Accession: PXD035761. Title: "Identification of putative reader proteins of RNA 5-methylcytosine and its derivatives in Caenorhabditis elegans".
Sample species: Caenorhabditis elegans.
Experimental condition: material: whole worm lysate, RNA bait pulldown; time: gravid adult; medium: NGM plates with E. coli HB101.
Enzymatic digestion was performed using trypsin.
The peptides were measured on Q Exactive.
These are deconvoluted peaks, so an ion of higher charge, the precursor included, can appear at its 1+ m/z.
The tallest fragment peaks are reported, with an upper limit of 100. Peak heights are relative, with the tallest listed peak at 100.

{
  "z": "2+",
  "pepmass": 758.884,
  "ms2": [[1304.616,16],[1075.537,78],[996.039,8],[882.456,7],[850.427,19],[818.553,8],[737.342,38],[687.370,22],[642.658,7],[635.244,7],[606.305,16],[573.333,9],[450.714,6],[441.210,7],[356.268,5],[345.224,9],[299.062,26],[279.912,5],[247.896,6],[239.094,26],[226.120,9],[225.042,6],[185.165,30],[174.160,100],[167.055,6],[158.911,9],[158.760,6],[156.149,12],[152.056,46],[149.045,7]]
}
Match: VLDNPQIMQMATR - good, 90%
Mods: none | Elemental formula: C63H109N19O20S2 | Calculated monoisotopic mass: 1515.7538 Da | Share of listed intensity explained: 35% | Neutral mass: 1515.753 Da | Stretches of unproven order: V1-L2, D3-N4, P5-Q6, Q9-R13
Annotation: y9 at 1075.537, y6 at 737.342, a2 at 185.165, y7 at 850.427, y11 at 1304.616, y5 at 606.305